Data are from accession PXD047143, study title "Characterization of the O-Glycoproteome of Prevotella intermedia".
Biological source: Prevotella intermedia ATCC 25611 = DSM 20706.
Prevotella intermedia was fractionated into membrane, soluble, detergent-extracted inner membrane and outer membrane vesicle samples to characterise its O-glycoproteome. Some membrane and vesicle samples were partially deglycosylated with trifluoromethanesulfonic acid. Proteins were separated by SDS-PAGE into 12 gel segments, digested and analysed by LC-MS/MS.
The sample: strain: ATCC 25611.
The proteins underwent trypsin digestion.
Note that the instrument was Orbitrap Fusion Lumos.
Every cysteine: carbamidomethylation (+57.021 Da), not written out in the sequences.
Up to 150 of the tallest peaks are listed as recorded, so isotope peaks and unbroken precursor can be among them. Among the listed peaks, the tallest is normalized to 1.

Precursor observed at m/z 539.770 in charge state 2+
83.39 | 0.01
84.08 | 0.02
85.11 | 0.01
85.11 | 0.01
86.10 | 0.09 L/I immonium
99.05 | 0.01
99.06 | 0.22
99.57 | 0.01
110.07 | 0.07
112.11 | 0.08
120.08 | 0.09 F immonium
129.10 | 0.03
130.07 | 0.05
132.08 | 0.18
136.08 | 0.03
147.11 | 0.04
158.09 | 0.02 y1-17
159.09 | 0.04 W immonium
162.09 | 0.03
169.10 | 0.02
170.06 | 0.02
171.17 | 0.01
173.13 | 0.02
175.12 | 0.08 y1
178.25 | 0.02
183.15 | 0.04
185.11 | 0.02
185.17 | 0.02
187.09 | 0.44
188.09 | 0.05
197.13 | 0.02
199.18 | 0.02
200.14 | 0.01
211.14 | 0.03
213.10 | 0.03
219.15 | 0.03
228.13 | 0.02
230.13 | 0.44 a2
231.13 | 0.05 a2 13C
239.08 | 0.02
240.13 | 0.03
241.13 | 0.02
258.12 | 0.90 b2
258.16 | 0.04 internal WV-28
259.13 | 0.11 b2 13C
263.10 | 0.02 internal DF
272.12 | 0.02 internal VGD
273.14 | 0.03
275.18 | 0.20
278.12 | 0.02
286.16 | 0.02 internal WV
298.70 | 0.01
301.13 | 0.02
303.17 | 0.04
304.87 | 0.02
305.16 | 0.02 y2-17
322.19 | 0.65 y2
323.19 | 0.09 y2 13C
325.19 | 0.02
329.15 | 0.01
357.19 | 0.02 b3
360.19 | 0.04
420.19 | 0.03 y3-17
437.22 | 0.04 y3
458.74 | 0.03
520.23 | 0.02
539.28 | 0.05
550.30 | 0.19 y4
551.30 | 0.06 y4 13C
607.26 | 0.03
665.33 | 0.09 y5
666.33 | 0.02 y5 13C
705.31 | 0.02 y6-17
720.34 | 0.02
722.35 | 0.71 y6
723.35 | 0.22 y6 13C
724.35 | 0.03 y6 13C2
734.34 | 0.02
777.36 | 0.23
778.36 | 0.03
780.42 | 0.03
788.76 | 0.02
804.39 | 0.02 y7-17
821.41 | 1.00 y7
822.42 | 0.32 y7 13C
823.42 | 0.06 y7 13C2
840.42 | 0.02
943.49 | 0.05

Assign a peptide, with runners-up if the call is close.
* AWVGDIDFR (0.99)

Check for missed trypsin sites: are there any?
None.

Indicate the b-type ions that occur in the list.
b2 and b3.

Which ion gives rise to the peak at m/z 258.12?
The identity of the m/z 258.12 peak is b2: the first 2 residues (AW), charge 1+.

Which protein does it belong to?
Transglycosylase (CTM59_02325, A0A2M8TM29), residues 460 to 468 (not unique: other genes encoding it, 13).